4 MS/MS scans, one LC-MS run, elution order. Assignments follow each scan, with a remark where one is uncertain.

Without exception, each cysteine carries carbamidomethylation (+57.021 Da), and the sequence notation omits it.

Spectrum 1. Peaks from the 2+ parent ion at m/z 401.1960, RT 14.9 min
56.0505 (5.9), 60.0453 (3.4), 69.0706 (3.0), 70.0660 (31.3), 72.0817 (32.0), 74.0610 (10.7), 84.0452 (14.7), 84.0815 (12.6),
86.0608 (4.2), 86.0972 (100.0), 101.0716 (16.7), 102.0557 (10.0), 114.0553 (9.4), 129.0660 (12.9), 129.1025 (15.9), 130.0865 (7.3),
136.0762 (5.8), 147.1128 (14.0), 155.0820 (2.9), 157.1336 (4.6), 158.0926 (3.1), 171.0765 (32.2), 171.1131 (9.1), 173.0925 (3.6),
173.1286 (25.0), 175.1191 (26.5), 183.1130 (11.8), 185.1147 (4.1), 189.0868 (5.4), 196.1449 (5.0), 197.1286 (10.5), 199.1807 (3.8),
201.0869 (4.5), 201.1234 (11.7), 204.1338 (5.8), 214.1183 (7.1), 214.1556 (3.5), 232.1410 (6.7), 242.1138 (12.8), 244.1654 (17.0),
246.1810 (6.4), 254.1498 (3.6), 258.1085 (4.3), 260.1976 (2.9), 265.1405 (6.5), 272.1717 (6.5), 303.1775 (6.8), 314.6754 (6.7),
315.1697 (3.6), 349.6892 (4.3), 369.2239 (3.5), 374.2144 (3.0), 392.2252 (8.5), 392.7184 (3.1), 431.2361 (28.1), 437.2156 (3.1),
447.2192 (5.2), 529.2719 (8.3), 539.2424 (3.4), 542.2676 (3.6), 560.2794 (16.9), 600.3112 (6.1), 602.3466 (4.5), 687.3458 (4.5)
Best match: (+42.01)-AGAEGAAGR
How sure: 0.99
Peak identities: 171.0765 is b2 | 431.2361 is y5 | 175.1191 is y1 | 560.2794 is y6 | 84.0452 is imm. E-H2O | 242.1138 is b3 | 102.0557 is imm. E | 114.0553 is b1 | 214.1183 is a3 | 303.1775 is y3 | 232.1410 is y2 | 258.1085 is GAE internal | 86.0608 is a1 | 542.2676 is y6-H2O | 158.0926 is y1-NH3 | 374.2144 is y4

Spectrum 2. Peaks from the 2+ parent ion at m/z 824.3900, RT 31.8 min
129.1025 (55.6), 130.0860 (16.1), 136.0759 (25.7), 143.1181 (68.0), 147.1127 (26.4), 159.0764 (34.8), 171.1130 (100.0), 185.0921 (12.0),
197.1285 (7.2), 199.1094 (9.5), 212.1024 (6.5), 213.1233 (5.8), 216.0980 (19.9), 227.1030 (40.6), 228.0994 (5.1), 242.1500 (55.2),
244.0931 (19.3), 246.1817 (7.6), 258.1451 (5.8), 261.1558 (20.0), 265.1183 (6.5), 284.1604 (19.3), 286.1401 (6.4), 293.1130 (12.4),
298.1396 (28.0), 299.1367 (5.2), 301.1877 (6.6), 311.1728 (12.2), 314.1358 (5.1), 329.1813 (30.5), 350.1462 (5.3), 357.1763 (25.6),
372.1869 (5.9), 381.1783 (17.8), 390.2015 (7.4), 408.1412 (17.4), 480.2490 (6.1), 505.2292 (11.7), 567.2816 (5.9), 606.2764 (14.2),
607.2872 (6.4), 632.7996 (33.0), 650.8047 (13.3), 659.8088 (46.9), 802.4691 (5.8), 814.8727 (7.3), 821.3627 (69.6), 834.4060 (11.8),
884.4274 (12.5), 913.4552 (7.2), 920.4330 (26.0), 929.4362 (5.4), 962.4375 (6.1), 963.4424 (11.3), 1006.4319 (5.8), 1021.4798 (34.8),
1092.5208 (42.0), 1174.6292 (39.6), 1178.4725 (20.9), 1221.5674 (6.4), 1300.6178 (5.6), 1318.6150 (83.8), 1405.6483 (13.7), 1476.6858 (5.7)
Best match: AVASPEATVSQTDENK at M+1
How sure: 0.90
Peak identities: 171.1130 is b2 | 1318.6150 is y12 | 821.3627 is y7 | 143.1181 is a2 | 129.1025 is y1-H2O | 242.1500 is b3 | 659.8088 is y12 2+ | 1092.5208 is y10 | 227.1030 is PE internal | 1021.4798 is y9 | 159.0764 is AS internal | 329.1813 is b4 | 298.1396 is PEA internal | 147.1127 is y1 | 920.4330 is y8 | 261.1558 is y2 | 216.0980 is SQ internal | 244.0931 is EN internal | 130.0860 is y1-NH3 | 606.2764 is y5 | 1405.6483 is y13 | 650.8047 is y12-H2O 2+ | 311.1728 is b4-H2O | 185.0921 is SP internal | 505.2292 is y4 | 199.1094 is PE-CO internal | 390.2015 is y3 | 913.4552 is b10 | 301.1877 is a4 | 1221.5674 is y11 | 372.1869 is y3-H2O | 258.1451 is VAS internal | 1476.6858 is y14 | 1300.6178 is y12-H2O | 314.1358 is SPE internal

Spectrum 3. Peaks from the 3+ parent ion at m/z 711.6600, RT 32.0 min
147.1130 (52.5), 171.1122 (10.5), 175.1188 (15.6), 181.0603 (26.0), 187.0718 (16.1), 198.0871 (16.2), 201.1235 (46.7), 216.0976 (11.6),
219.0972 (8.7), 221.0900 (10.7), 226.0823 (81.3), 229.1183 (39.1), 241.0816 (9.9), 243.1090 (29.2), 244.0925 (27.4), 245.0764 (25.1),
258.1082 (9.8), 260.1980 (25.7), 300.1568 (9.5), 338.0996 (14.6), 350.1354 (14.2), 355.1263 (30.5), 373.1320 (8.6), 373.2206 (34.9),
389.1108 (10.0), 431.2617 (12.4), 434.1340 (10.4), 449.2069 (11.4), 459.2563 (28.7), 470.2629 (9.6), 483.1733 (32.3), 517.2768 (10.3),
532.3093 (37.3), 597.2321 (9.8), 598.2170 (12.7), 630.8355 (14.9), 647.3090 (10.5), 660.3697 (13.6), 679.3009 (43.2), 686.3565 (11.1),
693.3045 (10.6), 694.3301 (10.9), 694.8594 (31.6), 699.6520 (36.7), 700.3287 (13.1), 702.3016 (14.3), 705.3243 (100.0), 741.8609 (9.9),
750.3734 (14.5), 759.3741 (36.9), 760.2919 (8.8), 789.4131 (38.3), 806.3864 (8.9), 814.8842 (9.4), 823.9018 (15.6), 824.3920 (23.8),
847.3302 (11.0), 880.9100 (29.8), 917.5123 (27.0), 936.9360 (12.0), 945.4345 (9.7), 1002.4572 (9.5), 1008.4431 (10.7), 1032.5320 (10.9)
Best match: Q(+0.98)NENEEENLDKEQTGNLK
How sure: 0.55
Lower-ranked matches: QNENEEENLDKEQTGNLK at M+1 (0.35)
A deamidated peptide is hard to tell from a heavier isotope of the unmodified one.
Peak identities (top candidate): 226.0823 is b2-H2O | 147.1130 is y1 | 201.1235 is LD-CO internal | 229.1183 is LD internal | 789.4131 is y7 | 532.3093 is y5 | 759.3741 is y13 2+ | 694.8594 is y12 2+ | 355.1263 is b3-H2O | 880.9100 is y15 2+ | 459.2563 is y8 2+ | 244.0925 is b2 | 917.5123 is y8 | 260.1980 is y2 | 823.9018 is y14 2+ | 750.3734 is y13-H2O 2+ | 660.3697 is y6 | 598.2170 is b5-H2O | 431.2617 is y4 | 936.9360 is y16-NH3 2+ | 216.0976 is a2 | 1032.5320 is y9 | 258.1082 is EQ internal | 945.4345 is y16 2+ | 1002.4572 is y17 2+ | 814.8842 is y14-H2O 2+ | 373.1320 is b3

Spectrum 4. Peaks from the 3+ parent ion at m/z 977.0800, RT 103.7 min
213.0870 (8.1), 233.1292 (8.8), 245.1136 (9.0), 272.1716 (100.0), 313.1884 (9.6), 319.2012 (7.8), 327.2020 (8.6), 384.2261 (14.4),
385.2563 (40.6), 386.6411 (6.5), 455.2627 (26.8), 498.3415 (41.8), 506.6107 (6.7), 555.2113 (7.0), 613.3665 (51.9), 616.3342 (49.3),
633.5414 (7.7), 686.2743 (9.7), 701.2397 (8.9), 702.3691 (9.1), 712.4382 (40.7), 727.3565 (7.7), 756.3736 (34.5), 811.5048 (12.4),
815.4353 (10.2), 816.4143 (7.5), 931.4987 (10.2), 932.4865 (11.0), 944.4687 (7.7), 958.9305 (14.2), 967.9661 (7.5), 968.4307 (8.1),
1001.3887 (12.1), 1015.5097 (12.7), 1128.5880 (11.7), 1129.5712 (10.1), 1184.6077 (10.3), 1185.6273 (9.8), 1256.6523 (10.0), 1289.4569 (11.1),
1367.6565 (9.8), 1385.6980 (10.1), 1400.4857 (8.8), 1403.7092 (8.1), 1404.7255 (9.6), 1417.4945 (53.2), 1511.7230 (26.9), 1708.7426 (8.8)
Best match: HSTSGTDEGEDGDEPDDGSNDVVDLLPR at M+1
How sure: 0.90
Peak identities: 272.1716 is y2 | 1417.4945 is b14 | 613.3665 is y5 | 498.3415 is y4 | 712.4382 is y6 | 385.2563 is y3 | 756.3736 is y14 2+ | 1511.7230 is y14 | 455.2627 is y8-NH3 2+ | 811.5048 is y7 | 1001.3887 is b10 | 1184.6077 is y11 | 686.2743 is b7 | 213.0870 is PD internal

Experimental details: Sample source (organism): Homo sapiens. The protease used was trypsin. The experiment used HCD for fragmentation.